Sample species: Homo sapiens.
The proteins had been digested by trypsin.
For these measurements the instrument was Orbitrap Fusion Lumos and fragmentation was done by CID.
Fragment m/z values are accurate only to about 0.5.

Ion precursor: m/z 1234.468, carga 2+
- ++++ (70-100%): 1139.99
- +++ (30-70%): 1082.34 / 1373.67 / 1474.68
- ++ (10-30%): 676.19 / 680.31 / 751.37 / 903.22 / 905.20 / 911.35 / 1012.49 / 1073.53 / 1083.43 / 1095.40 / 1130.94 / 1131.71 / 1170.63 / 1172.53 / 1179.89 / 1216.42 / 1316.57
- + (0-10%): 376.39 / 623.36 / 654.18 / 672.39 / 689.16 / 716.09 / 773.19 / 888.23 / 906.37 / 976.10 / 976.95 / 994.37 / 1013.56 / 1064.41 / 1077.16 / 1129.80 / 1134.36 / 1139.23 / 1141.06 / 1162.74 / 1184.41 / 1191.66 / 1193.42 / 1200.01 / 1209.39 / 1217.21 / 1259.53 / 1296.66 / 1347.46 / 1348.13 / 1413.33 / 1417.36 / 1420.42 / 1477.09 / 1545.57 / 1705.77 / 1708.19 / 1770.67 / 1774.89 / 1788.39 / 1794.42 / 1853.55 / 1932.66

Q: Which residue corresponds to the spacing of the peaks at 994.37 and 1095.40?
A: The gap equals 101.03 and corresponds to threonine (T), which has a residue mass of 101.05.

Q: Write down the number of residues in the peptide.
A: Residue count: 20.

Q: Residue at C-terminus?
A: K, that is, lysine.

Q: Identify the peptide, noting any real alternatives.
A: (ac)-M(ox)DPNC(cam)SC(cam)ATGGSC(cam)TC(cam)AGSC(cam)K(tmt) - 0.99

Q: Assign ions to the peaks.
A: 1139.99 y19²⁺ | 1373.67 y11 | 1082.34 y18²⁺ | 1474.68 y12 | 1073.53 y18-H2O²⁺ | 1130.94 y19-H2O²⁺ | 1172.53 y8 | 1316.57 y10 | 680.31 y4 | 1095.40 b9 | 751.37 y5 | 1012.49 y7 | 911.35 y6 | 905.20 b7-H2O | 676.19 b5 | 1013.56 y7+i | 1259.53 y9 | 1932.66 b18 | 1545.57 y13 | 994.37 b8 | 1209.39 b11 | 623.36 y3 | 1705.77 y14 | 376.39 y1 | 1134.36 b10-H2O | 1770.67 b16-H2O

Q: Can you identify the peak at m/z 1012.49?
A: Assignment for m/z 1012.49: y7, i.e. the last 7 residues (TCAGSCK), charge 1+.

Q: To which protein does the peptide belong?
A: Metallothionein-1E (MT1E, P04732), residues 1 to 20.

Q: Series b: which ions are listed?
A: b5, b8, b9, b11 and b18.

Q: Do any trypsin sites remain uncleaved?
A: No, none.